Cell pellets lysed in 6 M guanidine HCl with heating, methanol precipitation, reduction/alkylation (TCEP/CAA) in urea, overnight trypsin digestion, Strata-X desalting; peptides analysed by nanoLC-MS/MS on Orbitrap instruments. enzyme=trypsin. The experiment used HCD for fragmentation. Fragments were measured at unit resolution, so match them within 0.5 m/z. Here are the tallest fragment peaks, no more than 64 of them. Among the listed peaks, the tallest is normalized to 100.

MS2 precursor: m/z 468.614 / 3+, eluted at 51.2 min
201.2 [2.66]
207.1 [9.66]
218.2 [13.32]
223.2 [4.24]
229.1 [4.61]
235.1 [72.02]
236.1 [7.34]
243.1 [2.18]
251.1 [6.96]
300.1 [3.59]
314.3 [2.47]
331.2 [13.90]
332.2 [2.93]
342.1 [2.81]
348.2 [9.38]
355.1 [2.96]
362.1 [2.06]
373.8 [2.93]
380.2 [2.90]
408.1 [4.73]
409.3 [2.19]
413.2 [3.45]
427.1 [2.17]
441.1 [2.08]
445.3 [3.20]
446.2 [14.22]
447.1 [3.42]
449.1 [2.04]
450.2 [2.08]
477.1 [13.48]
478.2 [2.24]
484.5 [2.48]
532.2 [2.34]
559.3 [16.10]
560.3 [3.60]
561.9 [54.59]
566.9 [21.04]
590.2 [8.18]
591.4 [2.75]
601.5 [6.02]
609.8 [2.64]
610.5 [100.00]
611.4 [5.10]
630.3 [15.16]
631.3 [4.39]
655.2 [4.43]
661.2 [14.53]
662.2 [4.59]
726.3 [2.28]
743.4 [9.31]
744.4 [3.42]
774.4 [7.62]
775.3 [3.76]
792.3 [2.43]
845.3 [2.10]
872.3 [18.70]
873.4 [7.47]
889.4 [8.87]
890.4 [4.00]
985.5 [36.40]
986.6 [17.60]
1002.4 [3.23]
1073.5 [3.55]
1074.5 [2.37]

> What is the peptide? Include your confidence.
ALPHLELALDLAK - 99%

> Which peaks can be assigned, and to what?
[(610.5, "y11++"), (561.9, "y10++"), (985.5, "y9+"), (872.3, "y8+"), (986.6, "y9+ M+1"), (559.3, "y5+"), (630.3, "y6+"), (661.2, "b6+"), (446.2, "y4+"), (331.2, "y3+ or b6++"), (218.2, "y2+"), (743.4, "y7+"), (774.4, "b7+"), (873.4, "y8+ M+1"), (662.2, "b6+ M+1"), (631.3, "y6+ M+1"), (775.3, "b7+ M+1"), (560.3, "y5+ M+1"), (1073.5, "b10+"), (447.1, "y4+ M+1"), (744.4, "y7+ M+1"), (1074.5, "b10+ M+1"), (532.2, "b5+"), (726.3, "y7-NH3+"), (845.3, "b8+")]

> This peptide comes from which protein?
Response regulator aspartate phosphatase A (rapA, Q00828), residues 201 to 213.

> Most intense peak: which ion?
Peak m/z 610.5 -> y11++: the last 11 residues (PHLELALDLAK), charge 2+.

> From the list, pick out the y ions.
y2, y4, y5, y6, y7, y8, y9, y10 and y11.